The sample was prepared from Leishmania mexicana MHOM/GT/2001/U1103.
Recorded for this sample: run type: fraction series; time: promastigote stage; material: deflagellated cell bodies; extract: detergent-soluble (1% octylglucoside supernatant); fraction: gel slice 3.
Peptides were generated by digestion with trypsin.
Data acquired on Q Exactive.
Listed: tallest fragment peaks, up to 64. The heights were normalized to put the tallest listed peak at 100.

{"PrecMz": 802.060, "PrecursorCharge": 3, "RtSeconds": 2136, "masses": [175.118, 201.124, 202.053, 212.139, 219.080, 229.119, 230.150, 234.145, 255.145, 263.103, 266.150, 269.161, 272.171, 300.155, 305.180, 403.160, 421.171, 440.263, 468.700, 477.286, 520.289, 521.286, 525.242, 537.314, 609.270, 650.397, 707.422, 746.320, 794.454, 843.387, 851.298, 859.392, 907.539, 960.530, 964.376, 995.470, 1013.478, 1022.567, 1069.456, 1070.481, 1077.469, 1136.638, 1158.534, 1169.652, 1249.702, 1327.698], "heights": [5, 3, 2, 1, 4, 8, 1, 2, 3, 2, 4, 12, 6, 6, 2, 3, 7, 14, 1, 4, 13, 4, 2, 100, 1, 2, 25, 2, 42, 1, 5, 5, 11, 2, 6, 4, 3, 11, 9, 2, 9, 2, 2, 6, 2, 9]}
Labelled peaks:
y1	175.12
y2	272.17
y4	440.26
y5	537.31
y5^2+	269.16
y6	650.40
y7	707.42
y8	794.45
y9	907.54
y10	1022.57
y13	1327.70
b2	219.08
b7	851.30
b8	964.38
b9	1077.47
y2-NH3	255.15
y5-NH3	520.29
b9-CH4SO	1013.48
b11-H2O^2+	609.27
LS internal	201.12
TK-H2O internal	212.14
DL internal	229.12
TK internal	230.15
FD internal	263.10
PPA internal	266.15
GTFD internal	421.17
First choice: AM(+15.99)TKDC(+47.98)HLLGTFDLSGIPPAPR - 0.60
Neutral mass: 2403.158 Da